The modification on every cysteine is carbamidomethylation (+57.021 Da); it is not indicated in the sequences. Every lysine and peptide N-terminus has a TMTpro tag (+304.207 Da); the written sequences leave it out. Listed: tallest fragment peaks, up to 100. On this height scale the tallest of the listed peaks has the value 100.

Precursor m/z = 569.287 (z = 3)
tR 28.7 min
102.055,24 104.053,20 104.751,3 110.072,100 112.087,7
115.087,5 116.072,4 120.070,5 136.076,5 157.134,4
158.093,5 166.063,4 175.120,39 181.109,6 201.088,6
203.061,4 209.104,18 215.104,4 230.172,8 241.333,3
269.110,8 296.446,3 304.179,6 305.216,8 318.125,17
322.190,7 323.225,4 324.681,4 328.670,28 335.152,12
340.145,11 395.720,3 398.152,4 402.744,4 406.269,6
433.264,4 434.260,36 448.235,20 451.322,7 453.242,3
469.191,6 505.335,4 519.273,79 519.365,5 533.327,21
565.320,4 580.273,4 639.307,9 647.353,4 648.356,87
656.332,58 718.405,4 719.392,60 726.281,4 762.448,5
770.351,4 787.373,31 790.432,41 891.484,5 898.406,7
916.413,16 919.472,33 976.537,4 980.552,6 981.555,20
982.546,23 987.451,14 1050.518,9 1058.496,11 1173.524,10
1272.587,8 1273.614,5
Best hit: EVDAAEMHAICR
Confidence: 0.99
Formula: C64[13C]7H117N19[15N]2O23S2
Explained intensity: 82%
Backbone bonds with an ion: 11 of 11
From protein: Extracellular superoxide dismutase [Cu-Zn] (Sod3, O09164)
Protein positions: 67-78
Neutral mass: 1704.839 Da
Residues whose order the peaks leave open: none
Identified fragments: 175.120 [y1]; 335.152 [y2]; 448.235 [y3]; 519.273 [y4]; 656.332 [y5]; 328.670 [y5^2]; 787.373 [y6]; 916.413 [y7]; 987.451 [y8]; 1058.496 [y9]; 1173.524 [y10]; 1272.587 [y11]; 434.260 [b1]; 533.327 [b2]; 648.356 [b3]; 719.392 [b4]; 790.432 [b5]; 919.472 [b6]; 1050.518 [b7]; 158.093 [y1-NH3]; 318.125 [y2-NH3]; 639.307 [y5-NH3]; 770.351 [y6-NH3]; 898.406 [y7-H2O]; 505.335 [a2]; 891.484 [a6]; 181.109 [internal HA-CO]; 201.088 [internal AE]; 209.104 [internal HA]; 215.104 [internal VD]; 322.190 [internal HAI]; 340.145 [internal MHA]; 398.152 [internal EMH]; 469.191 [internal AEMH]; 102.055 [Imm-E]; 104.053 [Imm-M]; 110.072 [Imm-H]; 112.087 [Imm-R-NH3]; 305.216 [whole tag]

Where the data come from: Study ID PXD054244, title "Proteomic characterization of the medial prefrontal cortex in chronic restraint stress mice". Sample: Mus musculus. The sample: material: medial prefrontal cortex. The digesting enzyme was trypsin. The mass spectrometer used for acquisition was Orbitrap Fusion Lumos.